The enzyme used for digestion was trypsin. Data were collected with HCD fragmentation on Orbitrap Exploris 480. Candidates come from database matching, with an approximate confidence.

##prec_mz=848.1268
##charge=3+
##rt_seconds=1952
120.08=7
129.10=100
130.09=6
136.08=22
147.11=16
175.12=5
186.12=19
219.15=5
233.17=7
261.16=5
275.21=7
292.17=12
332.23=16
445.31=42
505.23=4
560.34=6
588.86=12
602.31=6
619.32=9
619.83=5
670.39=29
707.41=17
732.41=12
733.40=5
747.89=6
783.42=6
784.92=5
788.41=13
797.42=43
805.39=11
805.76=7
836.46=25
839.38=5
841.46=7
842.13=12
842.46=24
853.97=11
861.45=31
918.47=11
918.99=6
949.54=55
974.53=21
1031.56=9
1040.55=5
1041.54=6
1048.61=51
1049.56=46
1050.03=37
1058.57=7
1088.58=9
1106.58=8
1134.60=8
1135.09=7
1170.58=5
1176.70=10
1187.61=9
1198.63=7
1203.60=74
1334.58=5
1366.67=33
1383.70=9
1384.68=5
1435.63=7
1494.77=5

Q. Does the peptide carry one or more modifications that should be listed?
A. Modifications to report: none.

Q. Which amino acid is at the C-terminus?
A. K = lysine.

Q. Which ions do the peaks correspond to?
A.
* 147.11 = y1+ +K
* 275.21 = y2+ +K
* 332.23 = y3+ +G
* 445.31 = y4+ +I
* 560.34 = y5+ +D
* 707.41 = y6+ +F
* 836.46 = y7+ +E
* 949.54 = y8+ +L
* 1048.61 = y9+ +V
* 1176.70 = y10+ +K
* 588.86 = y10++
* 670.39 = y11++ +Y
* 784.92 = y14++ +GGD
* 841.46 = y15++ +L
* 619.32 = b5+
* 732.41 = b6+ +L
* 861.45 = b7+ +E
* 974.53 = b8+ +L
* 1031.56 = b9+ +G
* 1088.58 = b10+ +G
* 1203.60 = b11+ +D
* 602.31 = b11++
* 1366.67 = b12+ +Y
* 1494.77 = b13+ +K
* 747.89 = b13++
* 797.42 = b14++ +V
* 853.97 = b15++ +L
* 1198.63 = b21++
* 129.10 = y1-H2O+
* 130.09 = y1-NH3+
* 788.41 = b14-H2O++
* 219.15 = a2+
* 842.13 = precursor-H2O+++
* 842.46 = precursor-NH3+++
* 186.12 = int. GK
* 292.17 = int. YK
* 505.23 = int. LEFD
* 120.08 = imm F
* 136.08 = imm Y

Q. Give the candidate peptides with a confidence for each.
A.
1) VFDRTLELGGDYKVLEFDIGKK, probability 0.99